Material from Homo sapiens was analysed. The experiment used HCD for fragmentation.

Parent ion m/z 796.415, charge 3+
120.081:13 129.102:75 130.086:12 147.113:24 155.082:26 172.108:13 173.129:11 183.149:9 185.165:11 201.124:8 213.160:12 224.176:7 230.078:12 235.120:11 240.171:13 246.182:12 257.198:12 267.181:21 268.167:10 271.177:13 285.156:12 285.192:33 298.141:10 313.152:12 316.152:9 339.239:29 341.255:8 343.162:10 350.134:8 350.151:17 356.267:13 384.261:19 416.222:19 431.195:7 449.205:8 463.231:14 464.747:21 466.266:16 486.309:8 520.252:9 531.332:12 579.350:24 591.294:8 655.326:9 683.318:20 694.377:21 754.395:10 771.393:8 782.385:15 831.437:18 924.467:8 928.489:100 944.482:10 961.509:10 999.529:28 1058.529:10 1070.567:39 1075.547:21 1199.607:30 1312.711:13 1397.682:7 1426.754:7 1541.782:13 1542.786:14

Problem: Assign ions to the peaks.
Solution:
y1+ +K: 147.113
y2+ +V: 246.182
y4+ +GY: 466.266
y5+ +I: 579.350
y6+ +D: 694.377
y7+ +H: 831.437
y7++: 416.222
y8+ +P: 928.489
y8++: 464.747
y9+ +A: 999.529
y10+ +A: 1070.567
y11+ +E: 1199.607
y13+ +NL: 1426.754
y14+ +D: 1541.782
y14++: 771.393
b1+ +[Carbamyl]-K: 172.108
b2+ +I: 285.192
b3+ +V: 384.261
b4+ +F: 531.332
b8+: 961.509
b9+ +N: 1075.547
y1-H2O+: 129.102
y1-NH3+: 130.086
b2-H2O+: 267.181
b2-NH3+: 268.167
b8-NH3+: 944.482
b9-NH3+: 1058.529
a2+: 257.198
a3+: 356.267
int SI-CO: 173.129
int IV-CO: 185.165
int SI: 201.124
int IV: 213.160
int DN: 230.078
int PH: 235.120
int DSI-H2O: 298.141
int DSI: 316.152
int IDN: 343.162
int FDS: 350.134
int VFDS: 449.205
int PHDI: 463.231
int PHDIG: 520.252
int PHDIGY: 683.318
immonium F: 120.081
y14+ 13C: 1542.786

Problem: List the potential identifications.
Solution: [Carbamyl]-KIVFDSIDNLEAAPHDIGYVK, probability 99%

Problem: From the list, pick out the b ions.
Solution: b1, b2, b3, b4, b8 and b9.

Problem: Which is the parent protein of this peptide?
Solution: N-acetyl-D-glucosamine kinase (NAGK, Q9UJ70), residues 165 to 185.